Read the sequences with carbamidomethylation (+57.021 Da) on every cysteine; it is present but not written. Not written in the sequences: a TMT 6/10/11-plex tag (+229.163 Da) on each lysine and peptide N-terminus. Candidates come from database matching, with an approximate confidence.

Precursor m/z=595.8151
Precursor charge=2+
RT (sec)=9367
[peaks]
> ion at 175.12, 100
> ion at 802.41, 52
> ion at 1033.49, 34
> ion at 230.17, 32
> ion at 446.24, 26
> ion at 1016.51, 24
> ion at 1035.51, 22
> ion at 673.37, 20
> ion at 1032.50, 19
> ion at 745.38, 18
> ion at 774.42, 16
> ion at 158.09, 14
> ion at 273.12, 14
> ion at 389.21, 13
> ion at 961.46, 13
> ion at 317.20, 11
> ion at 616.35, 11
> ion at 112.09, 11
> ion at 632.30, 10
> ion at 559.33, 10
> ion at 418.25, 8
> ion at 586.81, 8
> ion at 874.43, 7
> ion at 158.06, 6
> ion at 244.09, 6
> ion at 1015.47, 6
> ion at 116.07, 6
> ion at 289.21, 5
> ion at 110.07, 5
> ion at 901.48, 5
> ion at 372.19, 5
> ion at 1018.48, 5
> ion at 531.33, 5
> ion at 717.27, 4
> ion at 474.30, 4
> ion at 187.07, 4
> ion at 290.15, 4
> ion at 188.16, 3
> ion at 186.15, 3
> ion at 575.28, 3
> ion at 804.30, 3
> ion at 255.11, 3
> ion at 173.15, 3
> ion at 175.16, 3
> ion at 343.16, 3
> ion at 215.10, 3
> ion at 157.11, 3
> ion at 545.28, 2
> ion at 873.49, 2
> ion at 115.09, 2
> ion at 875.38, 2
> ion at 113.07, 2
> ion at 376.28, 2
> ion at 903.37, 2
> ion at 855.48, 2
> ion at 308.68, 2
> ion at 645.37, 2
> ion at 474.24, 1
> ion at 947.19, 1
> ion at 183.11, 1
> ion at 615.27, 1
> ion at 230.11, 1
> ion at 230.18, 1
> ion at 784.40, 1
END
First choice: SELGGEVDR - 99%
Calculated monoisotopic mass: 1189.6142 Da
Matched intensity: 73%
Bond coverage: 8 of 8
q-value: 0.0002
Precursor neutral mass: 1189.616 Da
Peaks accounted for:
ion	m/z
immonium R-17	112.09
y1-18	157.11
y1-17	158.09
y1	175.12
int(GE)	187.07
int(VD)	215.10
intact tag	230.17
int(GGE)	244.09
y2-17	273.12
a1	289.21
y2	290.15
b1	317.20
int(GGEV)	343.16
y3-17	372.19
y3	389.21
a2	418.25
b2	446.24
a3	531.33
b3	559.33
y5	575.28
prec-18^2	586.81
y6-17	615.27
b4	616.35
y6	632.30
a5	645.37
b5	673.37
y7	745.38
a6	774.42
b6-18	784.40
b6	802.41
a7	873.49
y8	874.43
b7	901.48
b8	1016.51

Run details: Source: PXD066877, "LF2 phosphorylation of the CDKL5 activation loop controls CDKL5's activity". The sample was sourced from Chlamydomonas reinhardtii. Conditions of this sample: method: TMT 6-plex, Q Exactive Plus. Proteins were digested with trypsin. Fragmentation = HCD.